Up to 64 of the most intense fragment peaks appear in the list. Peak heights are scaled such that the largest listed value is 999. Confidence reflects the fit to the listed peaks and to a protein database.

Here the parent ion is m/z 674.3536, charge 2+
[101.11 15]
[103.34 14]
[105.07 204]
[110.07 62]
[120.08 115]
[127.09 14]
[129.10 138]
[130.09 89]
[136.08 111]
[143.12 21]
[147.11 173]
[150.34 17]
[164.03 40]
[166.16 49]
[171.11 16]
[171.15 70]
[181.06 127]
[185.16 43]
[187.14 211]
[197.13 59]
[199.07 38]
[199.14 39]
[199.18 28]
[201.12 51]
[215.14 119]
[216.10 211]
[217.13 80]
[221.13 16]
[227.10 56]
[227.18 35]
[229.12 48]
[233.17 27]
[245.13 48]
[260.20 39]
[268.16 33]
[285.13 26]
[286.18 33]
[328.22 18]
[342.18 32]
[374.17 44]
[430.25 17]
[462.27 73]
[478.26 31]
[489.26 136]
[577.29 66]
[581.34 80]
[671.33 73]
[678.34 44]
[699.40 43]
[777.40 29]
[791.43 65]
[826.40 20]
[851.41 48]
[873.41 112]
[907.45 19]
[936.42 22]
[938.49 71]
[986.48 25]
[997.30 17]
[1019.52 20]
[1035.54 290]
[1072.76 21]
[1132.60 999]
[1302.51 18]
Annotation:
147.11 y1 +K
260.20 y2 +I
462.27 y4 +MA
577.29 y5 +D
678.34 y6 +T
791.43 y7 +L
938.49 y8 +F
1035.54 y9 +P
1132.60 y10 +P
216.10 b2 +SQ
129.10 y1-H2O
130.09 y1-NH3
199.07 b2-NH3
187.14 internal LT-CO
197.13 internal LT-H2O
215.14 internal LT
217.13 internal PF-CO
245.13 internal PF
342.18 internal PPF
671.33 internal PPFLTD
101.11 K immonium
120.08 F immonium
Putative IDs:
1. SQPPFLTDMAIK (confidence 99%)
Mods: none
Formula: C61H98N14O18S
Calculated mass: 1346.6904 Da
Error: +1.6 ppm
Cleavages seen: 9 of 11
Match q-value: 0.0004

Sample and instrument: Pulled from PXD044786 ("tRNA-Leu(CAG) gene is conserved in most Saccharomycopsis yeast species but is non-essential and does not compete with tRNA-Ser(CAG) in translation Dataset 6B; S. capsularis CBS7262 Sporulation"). Sample origin: Saccharomycopsis capsularis. The sample: strain: CBS7262; material: cells; treatment: sporulation conditions; medium: YM agar; time: 24 days at 25°C. Enzyme used for proteolysis: trypsin. The mass spectrometer was Q Exactive. Charge deconvolution was applied to those fragments whose charge was readable.